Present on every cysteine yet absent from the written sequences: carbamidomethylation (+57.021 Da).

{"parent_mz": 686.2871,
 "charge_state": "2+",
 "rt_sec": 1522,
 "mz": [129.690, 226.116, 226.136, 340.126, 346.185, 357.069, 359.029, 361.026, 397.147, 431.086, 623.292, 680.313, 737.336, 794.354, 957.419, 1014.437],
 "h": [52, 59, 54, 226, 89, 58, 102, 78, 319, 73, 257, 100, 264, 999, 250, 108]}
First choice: EGGGGGYGGGGGYGGGR
Confidence in the match: fairly high
Mods: none
Calculated monoisotopic mass: 1370.5600 Da
Mass error: -0.2 ppm
Bonds covered: 7 of 16
Precursor neutral mass: 1370.560 Da
Order not shown by the fragments: E1-G5, G11-Y13, G14-R17
Ions assigned: 340.126 = b5-H2O | 346.185 = y4 | 397.147 = b6-H2O | 623.292 = y7 | 680.313 = y8 | 737.336 = y9 | 794.354 = y10 | 957.419 = y11 | 1014.437 = y12

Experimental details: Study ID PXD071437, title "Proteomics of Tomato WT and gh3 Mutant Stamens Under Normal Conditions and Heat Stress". The sample was sourced from Solanum lycopersicum. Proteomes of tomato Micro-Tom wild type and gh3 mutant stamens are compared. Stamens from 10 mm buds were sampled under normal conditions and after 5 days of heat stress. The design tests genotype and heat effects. Sample conditions: strain: Micro-Tom; material: stamens from 10 mm floral buds. Digestion was done with trypsin. The mass spectrometer used for acquisition was Q Exactive.